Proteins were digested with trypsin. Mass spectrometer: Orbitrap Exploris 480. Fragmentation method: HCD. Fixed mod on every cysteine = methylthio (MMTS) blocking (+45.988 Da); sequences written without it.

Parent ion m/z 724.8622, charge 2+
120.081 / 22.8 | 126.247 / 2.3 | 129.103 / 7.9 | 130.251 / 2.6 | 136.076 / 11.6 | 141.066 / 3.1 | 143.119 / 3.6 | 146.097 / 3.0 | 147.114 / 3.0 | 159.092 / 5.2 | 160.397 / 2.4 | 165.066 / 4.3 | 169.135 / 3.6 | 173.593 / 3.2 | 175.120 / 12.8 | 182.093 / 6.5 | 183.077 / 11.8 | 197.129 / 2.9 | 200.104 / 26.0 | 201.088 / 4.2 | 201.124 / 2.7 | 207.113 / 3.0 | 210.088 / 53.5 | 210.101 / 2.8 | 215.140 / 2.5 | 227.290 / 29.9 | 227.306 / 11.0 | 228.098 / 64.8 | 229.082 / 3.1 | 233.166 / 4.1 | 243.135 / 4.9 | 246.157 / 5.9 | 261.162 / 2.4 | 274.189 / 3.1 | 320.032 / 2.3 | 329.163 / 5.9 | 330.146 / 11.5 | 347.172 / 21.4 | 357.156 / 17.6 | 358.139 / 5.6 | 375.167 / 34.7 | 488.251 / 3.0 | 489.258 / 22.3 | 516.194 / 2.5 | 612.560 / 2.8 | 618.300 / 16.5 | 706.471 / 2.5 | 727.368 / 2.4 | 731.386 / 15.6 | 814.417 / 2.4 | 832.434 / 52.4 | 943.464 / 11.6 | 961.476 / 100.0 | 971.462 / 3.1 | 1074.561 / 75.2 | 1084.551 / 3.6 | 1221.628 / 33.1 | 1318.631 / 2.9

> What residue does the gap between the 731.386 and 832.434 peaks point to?
Difference 101.048, in line with threonine (T) (residue mass 101.048).

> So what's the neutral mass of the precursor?
Result 1447.710 Da; calc: (m/z − 1.00728) × 2.

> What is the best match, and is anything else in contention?
[+26.0157]-NSFIETLEGWAR
Confidence in the match: 85%
Alternative assignments: other (15%)

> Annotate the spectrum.
961.476 y8 | 1074.561 y9 | 228.098 b2 | 210.088 b2-18 | 832.434 y7 | 375.167 b3 | 1221.628 y10 | 200.104 a2 | 120.081 immonium F | 489.258 y4 | 347.172 a3 | 357.156 b3-18 | 618.300 y5 | 731.386 y6 | 175.120 y1 | 943.464 y8-18 | 246.157 y2 | 358.139 b3-17 | 159.092 immonium W | 243.135 internal IE | 233.166 internal FI-28 | 141.066 b1 | 488.251 b4 | 197.129 internal TL-18 | 215.140 internal TL | 261.162 internal FI | 814.417 y7-18

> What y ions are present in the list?
y1, y2, y4, y5, y6, y7, y8, y9 and y10.

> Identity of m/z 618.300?
m/z: 618.300 | Ion: y5 | Description: the last 5 residues (EGWAR), charge 1+